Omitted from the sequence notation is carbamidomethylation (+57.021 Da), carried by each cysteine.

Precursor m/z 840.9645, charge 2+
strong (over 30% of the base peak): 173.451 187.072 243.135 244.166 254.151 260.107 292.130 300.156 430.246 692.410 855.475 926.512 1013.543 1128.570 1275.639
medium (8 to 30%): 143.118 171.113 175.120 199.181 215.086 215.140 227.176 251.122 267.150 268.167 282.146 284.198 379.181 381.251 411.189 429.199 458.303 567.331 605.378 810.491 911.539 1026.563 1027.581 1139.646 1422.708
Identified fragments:
y(2) 244.166
y(3) 430.246
b(2) 187.072
b(3) 300.156
y(7) 810.491
b(4)-H2O 411.189
y(9) 1026.563
internal PGILW 567.331
y(10) 1139.646
y(8) 911.539
internal PGIL 381.251
internal PGI 268.167
b(3)-H2O 282.146
b(4) 429.199
internal GIL 284.198
Peptide: EGIELLDTPGILWPK
Posterior probability: 99%
Elemental formula: C79H125N17O23; Share of listed intensity explained: 31%; Bonds covered: 9 of 14; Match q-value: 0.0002; Measured neutral mass: 1679.914 Da; Stretches of unproven order: E1-G2, P9-L12, P14-K15
Probably co-isolated: GAMFFDSAYSFGIIR (2+, m/z 841.41): y(1) 175.120, b(3) 260.107, y(5) 605.378, y(6) 692.410, y(7) 855.475, y(8) 926.512, y(9) 1013.543, y(10) 1128.570, y(11) 1275.639, y(12) 1422.708

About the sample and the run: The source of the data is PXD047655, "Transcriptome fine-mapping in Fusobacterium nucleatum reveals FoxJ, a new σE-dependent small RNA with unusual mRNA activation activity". Organism of origin: Fusobacterium nucleatum subsp. nucleatum ATCC 23726. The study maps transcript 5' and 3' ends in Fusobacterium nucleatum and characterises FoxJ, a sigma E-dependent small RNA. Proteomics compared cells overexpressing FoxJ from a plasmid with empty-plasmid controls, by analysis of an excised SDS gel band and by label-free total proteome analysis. Recorded for this sample: strain: ATCC 23726; material: cells; genome: NZ_CP028109.1. Protease used: trypsin. The instrument was Orbitrap Fusion, and the fragmentation method was HCD.